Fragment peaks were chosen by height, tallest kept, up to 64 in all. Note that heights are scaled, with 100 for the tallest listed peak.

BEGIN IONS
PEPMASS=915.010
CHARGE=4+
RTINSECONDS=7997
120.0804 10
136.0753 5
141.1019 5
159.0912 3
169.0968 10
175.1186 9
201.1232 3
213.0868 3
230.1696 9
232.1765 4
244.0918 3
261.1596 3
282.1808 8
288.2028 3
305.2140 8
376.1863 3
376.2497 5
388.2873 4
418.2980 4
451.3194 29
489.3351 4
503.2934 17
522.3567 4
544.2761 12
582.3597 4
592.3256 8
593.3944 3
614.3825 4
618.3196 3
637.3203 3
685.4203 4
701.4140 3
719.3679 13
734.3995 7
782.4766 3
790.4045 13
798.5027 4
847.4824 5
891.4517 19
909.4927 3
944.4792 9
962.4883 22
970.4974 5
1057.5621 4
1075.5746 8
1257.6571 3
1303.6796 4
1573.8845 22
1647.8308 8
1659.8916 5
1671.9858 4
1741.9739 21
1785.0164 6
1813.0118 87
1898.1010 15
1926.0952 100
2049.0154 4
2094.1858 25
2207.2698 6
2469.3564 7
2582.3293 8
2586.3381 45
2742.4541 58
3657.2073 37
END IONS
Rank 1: [TMTpro]-ATEQLQTILRDPAALPALFDLLATATDSQIR (near certain, 99%)
Chemical formula: C156[13C]7H271N41[15N]2O51; Residues the ladder does not order: T2-Q4, Q6-D11, P12-A13, P16-A17, S28-Q29
Peaks accounted for: immonium F 120.0804 | internal PA-28 141.1019 | internal PA 169.0968 | y1 175.1186 | internal DP 213.0868 | internal LF 261.1596 | internal ALP 282.1808 | y2 288.2028 | whole tag 305.2140 | internal LFD 376.1863 | b1 376.2497 | y4 503.2934 | internal PALFD 544.2761 | y5 618.3196 | y6 719.3679 | b4 734.3995 | y7 790.4045 | b5 847.4824 | y8 891.4517 | y9-18 944.4792 | y9 962.4883 | y10-18 1057.5621 | y10 1075.5746 | y12 1303.6796 | b11 1573.8845 | b13 1741.9739 | a14 1785.0164 | b14 1813.0118 | a15 1898.1010 | b15 1926.0952 | b17 2094.1858 | b18 2207.2698 | b20 2469.3564

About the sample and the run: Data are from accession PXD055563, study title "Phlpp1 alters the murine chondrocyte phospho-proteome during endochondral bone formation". Source organism: Mus musculus. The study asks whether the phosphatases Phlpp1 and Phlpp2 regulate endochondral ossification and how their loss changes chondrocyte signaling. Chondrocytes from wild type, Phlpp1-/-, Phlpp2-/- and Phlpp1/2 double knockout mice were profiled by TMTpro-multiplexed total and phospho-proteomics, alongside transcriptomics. Proteolysis was carried out with trypsin. Acquisition instrument: Orbitrap Fusion Lumos.